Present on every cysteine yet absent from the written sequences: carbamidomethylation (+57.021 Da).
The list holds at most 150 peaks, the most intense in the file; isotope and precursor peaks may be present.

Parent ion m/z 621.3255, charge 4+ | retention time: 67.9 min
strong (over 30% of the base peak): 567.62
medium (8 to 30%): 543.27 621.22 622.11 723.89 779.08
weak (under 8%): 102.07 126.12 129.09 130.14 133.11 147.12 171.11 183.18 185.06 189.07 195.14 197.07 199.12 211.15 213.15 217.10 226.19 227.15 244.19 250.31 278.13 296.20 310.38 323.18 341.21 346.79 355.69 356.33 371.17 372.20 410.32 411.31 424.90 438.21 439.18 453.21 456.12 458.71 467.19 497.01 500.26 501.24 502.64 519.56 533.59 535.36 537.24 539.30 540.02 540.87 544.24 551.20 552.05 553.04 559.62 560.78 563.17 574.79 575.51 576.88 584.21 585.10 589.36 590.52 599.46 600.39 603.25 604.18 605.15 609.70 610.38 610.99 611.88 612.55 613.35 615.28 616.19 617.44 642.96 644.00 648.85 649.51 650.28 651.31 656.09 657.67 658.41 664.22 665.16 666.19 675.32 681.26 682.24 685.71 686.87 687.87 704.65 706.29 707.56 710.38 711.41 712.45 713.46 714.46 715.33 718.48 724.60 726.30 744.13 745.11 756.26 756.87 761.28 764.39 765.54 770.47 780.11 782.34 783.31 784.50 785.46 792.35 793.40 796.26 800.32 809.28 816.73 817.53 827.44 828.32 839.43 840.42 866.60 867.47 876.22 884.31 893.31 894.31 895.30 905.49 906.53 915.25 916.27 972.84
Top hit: ESPPQDPDENPKPVLEPLKGAPK, probability 99%
Modified residues: none
Chemical formula: C110H176N28O37
Precursor mass error: -0.9 ppm
Source protein: Obscurin-like protein 1 (Obsl1, D3YYU8)
Species: Mus musculus
Residues the ladder does not order: E1-P3, P4-Q5, P7-K12, P13-E16, P17-L18, K19-A21, P22-K23
Explained peaks: [(129.09, "y1-18"), (226.19, "y2-18"), (244.19, "y2"), (500.26, "y5"), (539.30, "b5"), (574.79, "y11^2"), (710.38, "y7"), (711.41, "y7 iso1"), (723.89, "y20^3"), (915.25, "y17^2")]

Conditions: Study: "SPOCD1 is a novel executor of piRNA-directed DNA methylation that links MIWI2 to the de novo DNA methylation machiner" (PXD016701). The biological material was derived from Mus musculus. Sample conditions: material: foetal testis; time: embryonic day 16.5; genotype: Spocd1 HA-tagged (Spocd1HA/+); treatment: benzonase; extract: anti-HA immunoprecipitation. Proteolytic enzyme: trypsin. Acquired on Orbitrap Fusion Lumos with HCD. Fragment tolerance: 0.5 m/z.